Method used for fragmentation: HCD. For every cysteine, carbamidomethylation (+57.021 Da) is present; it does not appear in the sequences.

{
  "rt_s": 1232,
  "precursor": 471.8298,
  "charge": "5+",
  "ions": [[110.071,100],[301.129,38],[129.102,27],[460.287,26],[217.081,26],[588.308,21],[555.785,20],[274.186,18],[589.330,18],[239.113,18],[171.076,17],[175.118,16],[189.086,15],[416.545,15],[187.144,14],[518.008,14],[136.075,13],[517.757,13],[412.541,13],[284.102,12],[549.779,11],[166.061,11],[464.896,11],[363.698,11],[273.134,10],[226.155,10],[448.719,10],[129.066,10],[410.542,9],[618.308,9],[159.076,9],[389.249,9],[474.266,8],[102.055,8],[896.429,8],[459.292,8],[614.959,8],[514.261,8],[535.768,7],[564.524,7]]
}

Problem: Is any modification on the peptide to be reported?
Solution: No, nothing to report.

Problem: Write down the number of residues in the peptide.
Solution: Its length is 21 residues.

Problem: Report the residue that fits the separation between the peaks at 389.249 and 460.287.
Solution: The step is 71.038; alanine (A) has residue mass 71.037 and matches it.

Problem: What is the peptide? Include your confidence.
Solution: TDAPKTHMTHHAVSDHEATLR - 99%

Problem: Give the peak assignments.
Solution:
- 102.055: E immonium
- 110.071: H immonium
- 175.118: y1+
- 189.086: a2+
- 217.081: b2+
- 226.155: internal-PK
- 239.113: internal-TH
- 363.698: y6++
- 389.249: y3+
- 412.541: y11+++
- 460.287: y4+
- 514.261: y9++
- 549.779: y10++
- 589.330: y5+
- 614.959: y16+++
- 618.308: y11++

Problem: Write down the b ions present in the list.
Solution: b2.

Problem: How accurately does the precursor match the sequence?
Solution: The m/z should be 471.8310 in theory, so the error is -2.5 ppm.

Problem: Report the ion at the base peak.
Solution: m/z: 110.071 | Ion: H immonium | Description: the immonium ion of histidine

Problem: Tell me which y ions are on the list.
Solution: y1, y3, y4, y5, y6, y9, y10, y11 and y16.